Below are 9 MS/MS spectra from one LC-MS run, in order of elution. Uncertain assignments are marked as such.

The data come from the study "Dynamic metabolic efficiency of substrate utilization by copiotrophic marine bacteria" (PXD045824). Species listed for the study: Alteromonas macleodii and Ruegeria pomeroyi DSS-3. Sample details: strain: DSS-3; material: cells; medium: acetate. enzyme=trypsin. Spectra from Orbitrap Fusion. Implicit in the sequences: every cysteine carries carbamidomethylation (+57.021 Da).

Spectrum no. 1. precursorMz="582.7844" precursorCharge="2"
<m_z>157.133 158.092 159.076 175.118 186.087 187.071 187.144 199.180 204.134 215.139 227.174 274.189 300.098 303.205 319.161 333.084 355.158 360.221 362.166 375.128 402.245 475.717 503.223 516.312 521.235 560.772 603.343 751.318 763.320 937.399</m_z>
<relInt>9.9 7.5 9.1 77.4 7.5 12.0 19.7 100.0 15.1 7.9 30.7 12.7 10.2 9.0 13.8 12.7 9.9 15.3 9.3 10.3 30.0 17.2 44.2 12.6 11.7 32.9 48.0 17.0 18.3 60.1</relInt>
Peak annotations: no ion series assigned
Putative IDs: unidentified
Measured neutral mass: 1163.554 Da

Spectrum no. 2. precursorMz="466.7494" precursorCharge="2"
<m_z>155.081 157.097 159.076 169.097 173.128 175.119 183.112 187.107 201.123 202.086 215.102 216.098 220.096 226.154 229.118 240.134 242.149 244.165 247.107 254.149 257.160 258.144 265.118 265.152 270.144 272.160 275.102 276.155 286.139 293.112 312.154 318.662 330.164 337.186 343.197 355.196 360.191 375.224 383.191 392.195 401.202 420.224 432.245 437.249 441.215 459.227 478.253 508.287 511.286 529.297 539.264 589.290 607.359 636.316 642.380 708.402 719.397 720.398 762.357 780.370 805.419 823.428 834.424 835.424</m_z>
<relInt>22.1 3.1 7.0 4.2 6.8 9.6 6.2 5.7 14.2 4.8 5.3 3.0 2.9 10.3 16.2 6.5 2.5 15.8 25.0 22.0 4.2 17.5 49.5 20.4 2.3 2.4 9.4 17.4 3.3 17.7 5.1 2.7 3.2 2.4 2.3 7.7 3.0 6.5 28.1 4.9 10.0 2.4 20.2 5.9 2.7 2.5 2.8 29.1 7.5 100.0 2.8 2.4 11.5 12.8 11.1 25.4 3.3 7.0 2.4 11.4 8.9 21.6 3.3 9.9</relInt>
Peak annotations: no ion series assigned
Putative IDs: no peptide assigned
Measured neutral mass: 931.484 Da

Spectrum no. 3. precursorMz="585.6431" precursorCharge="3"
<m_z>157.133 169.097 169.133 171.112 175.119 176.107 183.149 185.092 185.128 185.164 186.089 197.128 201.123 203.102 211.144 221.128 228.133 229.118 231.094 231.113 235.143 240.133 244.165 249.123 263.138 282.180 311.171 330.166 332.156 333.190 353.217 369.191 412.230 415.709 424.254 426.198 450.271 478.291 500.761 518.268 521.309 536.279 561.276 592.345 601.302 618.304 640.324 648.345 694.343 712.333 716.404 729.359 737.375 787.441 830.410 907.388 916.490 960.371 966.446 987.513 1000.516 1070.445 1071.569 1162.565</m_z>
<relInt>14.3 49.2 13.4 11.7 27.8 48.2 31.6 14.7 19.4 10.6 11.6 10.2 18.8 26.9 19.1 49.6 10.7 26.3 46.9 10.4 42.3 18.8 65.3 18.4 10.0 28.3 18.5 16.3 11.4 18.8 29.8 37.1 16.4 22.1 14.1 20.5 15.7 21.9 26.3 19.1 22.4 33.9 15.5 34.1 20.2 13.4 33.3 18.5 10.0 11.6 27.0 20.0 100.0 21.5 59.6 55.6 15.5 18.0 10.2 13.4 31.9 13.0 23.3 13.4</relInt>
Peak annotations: no ion series assigned
Putative IDs: unknown
Measured neutral mass: 1753.907 Da
Some peaks fit a peptide that may have been co-isolated: APAPIAAPVNDPPMHGAK, 3+, precursor 585.31. Ions: b2 169.10, b3 240.13, y4 412.23, b5 450.27, b6 521.31, b7 592.35, y6 640.32, y7 737.38, y9 966.45, y11 1162.57

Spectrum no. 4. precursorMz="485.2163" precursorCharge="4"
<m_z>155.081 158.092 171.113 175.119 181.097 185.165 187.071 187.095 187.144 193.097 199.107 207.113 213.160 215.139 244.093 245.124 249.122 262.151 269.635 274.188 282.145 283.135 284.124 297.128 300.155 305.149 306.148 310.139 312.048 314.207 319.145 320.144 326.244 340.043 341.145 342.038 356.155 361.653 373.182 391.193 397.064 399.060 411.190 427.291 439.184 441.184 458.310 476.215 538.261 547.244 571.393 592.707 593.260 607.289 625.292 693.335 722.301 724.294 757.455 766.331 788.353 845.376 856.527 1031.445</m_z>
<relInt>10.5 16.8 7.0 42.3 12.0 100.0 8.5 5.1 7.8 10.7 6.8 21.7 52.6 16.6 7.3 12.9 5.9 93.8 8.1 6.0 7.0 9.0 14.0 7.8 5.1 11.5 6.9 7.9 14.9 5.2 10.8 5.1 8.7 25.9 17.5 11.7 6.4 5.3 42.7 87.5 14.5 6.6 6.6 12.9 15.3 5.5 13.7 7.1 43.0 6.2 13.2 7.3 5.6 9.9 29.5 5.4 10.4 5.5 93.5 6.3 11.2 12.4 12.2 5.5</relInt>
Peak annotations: no ion series assigned
Putative IDs: no confident match
Measured neutral mass: 1936.836 Da

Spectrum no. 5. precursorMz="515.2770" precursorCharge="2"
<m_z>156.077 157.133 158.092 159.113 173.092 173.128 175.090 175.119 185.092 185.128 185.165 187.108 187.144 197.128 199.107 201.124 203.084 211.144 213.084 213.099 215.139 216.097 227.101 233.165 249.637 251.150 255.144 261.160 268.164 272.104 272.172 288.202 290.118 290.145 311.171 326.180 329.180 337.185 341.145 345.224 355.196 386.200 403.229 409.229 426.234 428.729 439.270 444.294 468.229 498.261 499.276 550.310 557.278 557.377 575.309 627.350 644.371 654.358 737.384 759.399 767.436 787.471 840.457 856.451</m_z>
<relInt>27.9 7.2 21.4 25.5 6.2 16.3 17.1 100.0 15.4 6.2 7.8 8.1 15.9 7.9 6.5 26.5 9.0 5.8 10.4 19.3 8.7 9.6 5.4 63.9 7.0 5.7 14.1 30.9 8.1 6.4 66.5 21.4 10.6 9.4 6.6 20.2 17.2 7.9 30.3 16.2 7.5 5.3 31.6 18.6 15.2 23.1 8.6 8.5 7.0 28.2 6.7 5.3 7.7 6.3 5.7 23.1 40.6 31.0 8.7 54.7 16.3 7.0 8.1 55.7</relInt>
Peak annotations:
158.09	y1-NH3
175.12	y1
288.20	y2
311.17	b4-H2O
329.18	b4
345.22	y3
557.28	b6
Putative IDs: {"LGTGMPQGLR": "low"}
Measured neutral mass: 1028.539 Da

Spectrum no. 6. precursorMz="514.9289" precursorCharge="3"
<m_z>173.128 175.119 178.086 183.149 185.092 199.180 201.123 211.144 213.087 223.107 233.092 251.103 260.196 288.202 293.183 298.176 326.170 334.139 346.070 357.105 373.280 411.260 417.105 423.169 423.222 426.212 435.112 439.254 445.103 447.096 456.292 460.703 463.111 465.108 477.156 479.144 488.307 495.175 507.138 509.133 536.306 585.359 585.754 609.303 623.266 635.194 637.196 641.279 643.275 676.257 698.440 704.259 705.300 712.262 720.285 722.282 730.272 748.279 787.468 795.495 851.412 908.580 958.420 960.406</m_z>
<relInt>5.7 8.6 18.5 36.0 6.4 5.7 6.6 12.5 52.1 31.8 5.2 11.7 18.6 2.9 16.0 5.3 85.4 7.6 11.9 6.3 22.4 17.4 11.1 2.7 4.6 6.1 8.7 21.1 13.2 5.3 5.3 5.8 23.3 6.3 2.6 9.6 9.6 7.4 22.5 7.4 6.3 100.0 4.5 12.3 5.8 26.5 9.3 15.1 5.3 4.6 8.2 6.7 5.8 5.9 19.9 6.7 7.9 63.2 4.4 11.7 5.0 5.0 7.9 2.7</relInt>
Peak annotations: no ion series assigned
Putative IDs: unassigned
Measured neutral mass: 1541.765 Da

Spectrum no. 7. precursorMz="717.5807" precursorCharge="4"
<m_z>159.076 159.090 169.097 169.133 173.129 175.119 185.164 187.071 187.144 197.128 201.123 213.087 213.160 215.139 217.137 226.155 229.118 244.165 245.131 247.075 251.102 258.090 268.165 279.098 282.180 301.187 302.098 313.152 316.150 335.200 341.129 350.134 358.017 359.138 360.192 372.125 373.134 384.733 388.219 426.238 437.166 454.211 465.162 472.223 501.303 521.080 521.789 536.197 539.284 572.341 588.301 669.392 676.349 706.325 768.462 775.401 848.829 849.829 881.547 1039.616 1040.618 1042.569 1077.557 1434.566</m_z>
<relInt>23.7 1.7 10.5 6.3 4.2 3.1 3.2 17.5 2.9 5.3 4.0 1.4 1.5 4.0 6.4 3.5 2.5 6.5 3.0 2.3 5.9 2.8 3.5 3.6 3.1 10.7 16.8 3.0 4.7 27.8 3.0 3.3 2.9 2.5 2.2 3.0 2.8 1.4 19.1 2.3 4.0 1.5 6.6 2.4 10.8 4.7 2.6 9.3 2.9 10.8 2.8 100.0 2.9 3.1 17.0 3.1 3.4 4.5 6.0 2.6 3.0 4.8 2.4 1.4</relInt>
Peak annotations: no ion series assigned
Putative IDs: no peptide assigned
Measured neutral mass: 2866.294 Da

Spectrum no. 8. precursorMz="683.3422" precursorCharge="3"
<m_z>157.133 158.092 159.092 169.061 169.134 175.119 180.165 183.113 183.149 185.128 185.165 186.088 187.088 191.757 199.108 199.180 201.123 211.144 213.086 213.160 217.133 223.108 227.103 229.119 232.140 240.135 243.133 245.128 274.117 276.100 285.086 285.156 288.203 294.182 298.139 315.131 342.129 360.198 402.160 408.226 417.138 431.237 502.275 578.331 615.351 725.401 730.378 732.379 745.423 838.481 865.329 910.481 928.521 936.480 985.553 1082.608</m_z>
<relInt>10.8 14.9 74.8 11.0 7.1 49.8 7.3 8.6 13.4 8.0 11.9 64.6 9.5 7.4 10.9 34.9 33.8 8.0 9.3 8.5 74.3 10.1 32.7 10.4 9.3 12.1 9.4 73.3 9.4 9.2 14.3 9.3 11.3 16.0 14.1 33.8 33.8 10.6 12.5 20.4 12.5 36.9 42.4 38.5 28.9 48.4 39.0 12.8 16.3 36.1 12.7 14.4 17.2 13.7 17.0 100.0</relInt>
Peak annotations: no ion series assigned
Putative IDs: no reliable match
Measured neutral mass: 2047.005 Da

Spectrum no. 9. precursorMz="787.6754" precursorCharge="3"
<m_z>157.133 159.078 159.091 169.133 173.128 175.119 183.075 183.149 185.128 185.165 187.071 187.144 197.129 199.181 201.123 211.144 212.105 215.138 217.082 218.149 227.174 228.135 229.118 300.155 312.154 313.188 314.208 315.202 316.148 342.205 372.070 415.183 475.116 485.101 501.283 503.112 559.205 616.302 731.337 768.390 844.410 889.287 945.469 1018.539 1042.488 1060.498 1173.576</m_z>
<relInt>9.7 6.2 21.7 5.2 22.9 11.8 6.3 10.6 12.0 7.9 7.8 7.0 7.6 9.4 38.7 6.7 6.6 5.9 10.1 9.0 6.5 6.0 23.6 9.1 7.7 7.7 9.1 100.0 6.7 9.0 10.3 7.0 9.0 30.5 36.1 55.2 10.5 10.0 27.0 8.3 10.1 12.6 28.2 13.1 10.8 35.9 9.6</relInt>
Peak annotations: no ion series assigned
Putative IDs: no peptide assigned
Measured neutral mass: 2360.004 Da